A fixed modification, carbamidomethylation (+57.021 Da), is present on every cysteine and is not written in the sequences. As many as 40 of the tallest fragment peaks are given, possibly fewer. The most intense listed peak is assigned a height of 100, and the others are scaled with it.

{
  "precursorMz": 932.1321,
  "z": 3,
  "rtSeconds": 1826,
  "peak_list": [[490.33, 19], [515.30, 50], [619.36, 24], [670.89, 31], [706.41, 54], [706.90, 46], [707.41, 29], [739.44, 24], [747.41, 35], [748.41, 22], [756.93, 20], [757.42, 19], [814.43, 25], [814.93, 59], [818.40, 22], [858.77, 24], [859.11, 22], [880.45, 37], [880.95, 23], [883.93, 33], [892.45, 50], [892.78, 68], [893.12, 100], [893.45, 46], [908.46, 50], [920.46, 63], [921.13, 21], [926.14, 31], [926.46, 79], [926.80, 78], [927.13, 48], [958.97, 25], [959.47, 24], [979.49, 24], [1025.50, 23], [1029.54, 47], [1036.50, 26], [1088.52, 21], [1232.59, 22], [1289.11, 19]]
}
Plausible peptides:
1) GRIPSAVGYQPTLATDMGTMQERITT - 90%
Formula: C118H196N34O40S2 | Monoisotopic mass: 2793.3789 Da | Error: -1.6 ppm | Bonds covered: 13 of 25 | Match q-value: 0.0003
Assigned peaks: 490.33 (y4); 619.36 (y5 +E); 747.41 (y6 +Q); 979.49 (y8 +TM); 1036.50 (y9 +G); 1029.54 (b10); 515.30 (b10++); 670.89 (b13++ +PTL); 706.41 (b14++ +A); 756.93 (b15++ +T); 814.43 (b16++ +D); 908.46 (b18++ +MG); 958.97 (b19++ +T); 1088.52 (b21++ +MQ); 858.77 (b24+++ +ERI); 892.78 (b25+++ +T); 926.46 (precursor-H2O+++)

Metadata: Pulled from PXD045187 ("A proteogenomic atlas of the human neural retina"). Species: Homo sapiens. Sample conditions: material: neural retina; clinical group: healthy (no visual impairment). Peptides were produced with chymotrypsin as the protease. Spectra from timsTOF Pro 2. Low-resolution MS/MS; allow 0.5 m/z on fragment masses.